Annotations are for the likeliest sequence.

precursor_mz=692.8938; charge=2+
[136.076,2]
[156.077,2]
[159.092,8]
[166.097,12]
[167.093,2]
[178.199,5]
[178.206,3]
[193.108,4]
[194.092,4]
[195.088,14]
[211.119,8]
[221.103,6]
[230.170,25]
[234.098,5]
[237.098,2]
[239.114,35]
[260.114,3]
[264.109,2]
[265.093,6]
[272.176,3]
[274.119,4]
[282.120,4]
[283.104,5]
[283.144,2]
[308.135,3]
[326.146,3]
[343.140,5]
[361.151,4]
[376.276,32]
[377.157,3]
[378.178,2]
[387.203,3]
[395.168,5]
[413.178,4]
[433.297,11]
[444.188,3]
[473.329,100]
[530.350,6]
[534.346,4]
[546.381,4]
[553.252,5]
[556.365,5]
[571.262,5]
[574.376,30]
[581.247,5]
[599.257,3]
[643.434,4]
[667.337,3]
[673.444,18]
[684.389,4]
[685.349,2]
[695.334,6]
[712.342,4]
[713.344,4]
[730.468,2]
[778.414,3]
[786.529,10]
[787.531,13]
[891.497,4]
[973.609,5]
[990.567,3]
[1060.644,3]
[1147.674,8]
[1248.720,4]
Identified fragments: 376.276 -> y1, 473.329 -> y2, 574.376 -> y3, 673.444 -> y4, 786.529 -> y5, 239.114 -> b2, 326.146 -> b3, 413.178 -> b4, 599.257 -> b5, 712.342 -> b6, 556.365 -> y3-H2O, 221.103 -> b2-H2O, 308.135 -> b3-H2O, 395.168 -> b4-H2O, 581.247 -> b5-H2O, 211.119 -> a2, 571.262 -> a5, 274.119 -> internal SW, 343.140 -> internal SSW-H2O, 361.151 -> internal SSW, 387.203 -> internal SWL, 159.092 -> imm W, 230.170 -> intact tag
Best candidate: HTSSWLVTPK(+229.16)
ID confidence: near certain
Modifications: a TMT 6/10/11-plex tag on K10
Chemical formula: C61[13C]4H102N15[15N]O17
Theoretical neutral mass: 1383.7713 Da
Precursor mass error: +1.2 ppm
Bonds covered: 8 of 9
Measured neutral mass: 1383.773 Da
Stretches of unproven order: H1-T2

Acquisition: In terms of species, the sample is from Mus musculus. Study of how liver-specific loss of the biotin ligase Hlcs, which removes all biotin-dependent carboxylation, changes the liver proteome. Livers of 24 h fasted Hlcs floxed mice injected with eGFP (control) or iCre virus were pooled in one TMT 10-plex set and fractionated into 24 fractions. Conditions of this sample: run type: fraction series; material: liver; genotype: Hlcs floxed; time: 24 h fasted; tmt mix: eGFP-injected control and iCre-injected Hlcs liver knockout; fraction: 4. Proteolysis: trypsin. Recorded with HCD fragmentation (instrument: Orbitrap Fusion Lumos).